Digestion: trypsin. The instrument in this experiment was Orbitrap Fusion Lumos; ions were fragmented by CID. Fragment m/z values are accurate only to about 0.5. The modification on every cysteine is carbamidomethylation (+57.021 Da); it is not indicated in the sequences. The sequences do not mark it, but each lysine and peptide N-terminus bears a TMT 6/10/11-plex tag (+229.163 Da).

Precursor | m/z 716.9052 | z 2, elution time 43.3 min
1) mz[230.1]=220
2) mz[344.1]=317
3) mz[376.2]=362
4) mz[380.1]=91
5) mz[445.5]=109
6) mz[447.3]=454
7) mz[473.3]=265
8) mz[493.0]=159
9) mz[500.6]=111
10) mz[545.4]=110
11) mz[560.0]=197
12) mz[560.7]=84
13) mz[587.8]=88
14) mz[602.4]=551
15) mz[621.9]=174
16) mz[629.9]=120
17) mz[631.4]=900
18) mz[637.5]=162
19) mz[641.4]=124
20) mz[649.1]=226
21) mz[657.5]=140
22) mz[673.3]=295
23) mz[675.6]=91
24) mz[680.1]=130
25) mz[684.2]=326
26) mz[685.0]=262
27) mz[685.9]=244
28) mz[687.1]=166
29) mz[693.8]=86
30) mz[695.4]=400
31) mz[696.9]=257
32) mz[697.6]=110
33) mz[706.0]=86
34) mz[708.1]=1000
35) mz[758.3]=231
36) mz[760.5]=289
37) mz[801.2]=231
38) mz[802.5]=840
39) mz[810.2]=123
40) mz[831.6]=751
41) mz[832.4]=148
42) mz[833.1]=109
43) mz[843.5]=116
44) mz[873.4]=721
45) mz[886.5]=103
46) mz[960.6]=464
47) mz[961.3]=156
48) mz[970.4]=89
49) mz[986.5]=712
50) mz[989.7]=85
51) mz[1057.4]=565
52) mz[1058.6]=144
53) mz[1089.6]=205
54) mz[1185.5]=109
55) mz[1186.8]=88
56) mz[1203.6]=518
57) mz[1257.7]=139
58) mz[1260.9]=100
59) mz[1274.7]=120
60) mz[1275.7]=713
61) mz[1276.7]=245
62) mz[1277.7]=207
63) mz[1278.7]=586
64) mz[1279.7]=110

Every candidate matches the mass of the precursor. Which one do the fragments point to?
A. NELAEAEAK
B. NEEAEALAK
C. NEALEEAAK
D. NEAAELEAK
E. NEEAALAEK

NEEAEALAK, choice B.

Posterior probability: 0.99
Matched peaks: 376.2 y1 | 447.3 y2 | 631.4 y4 | 760.5 y5 | 831.6 y6 | 960.6 y7 | 1089.6 y8 | 545.4 y8++ | 344.1 b1 | 473.3 b2 | 602.4 b3 | 673.3 b4 | 802.5 b5 | 873.4 b6 | 986.5 b7 | 1057.4 b8 | 708.1 prec-H2O++ | 832.4 y6 isotope | 1058.6 b8 isotope